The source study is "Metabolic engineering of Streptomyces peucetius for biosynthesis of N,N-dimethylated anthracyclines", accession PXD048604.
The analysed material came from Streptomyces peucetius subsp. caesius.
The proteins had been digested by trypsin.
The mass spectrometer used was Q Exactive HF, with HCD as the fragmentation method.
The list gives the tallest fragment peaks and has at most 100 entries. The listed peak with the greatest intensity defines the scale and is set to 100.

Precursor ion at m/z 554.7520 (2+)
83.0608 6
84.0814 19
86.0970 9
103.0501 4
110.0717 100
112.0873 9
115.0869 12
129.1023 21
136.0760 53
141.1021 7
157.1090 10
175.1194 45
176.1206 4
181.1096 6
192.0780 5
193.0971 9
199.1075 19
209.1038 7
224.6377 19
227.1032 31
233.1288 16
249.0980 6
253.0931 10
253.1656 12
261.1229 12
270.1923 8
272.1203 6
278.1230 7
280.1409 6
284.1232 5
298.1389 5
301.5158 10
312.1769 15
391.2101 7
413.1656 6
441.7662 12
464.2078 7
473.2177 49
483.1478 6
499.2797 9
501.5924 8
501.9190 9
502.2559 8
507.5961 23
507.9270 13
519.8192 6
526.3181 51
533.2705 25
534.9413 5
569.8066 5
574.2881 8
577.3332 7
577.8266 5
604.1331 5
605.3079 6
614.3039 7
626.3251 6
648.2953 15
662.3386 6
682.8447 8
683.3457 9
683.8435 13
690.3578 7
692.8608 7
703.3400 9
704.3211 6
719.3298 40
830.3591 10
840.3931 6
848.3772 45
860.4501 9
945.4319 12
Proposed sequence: YPEADGTAER
Conf.: almost certain
Modifications: none; Molecular formula: C46H69N13O19; Explained intensity: 36%; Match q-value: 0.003; Observed mass: 1107.489 Da
Fragment ions: 112.0873 imm. R-NH3 | 136.0760 imm. Y | 157.1090 y1-H2O | 175.1194 y1 | 176.1206 y1 M+1 | 233.1288 a2 | 261.1229 b2 | 298.1389 int. PEA | 413.1656 int. PEAD | 464.2078 y9-H2O++ | 473.2177 y9++ | 533.2705 y5 | 648.2953 y6 | 719.3298 y7 | 830.3591 y8-H2O | 848.3772 y8 | 945.4319 y9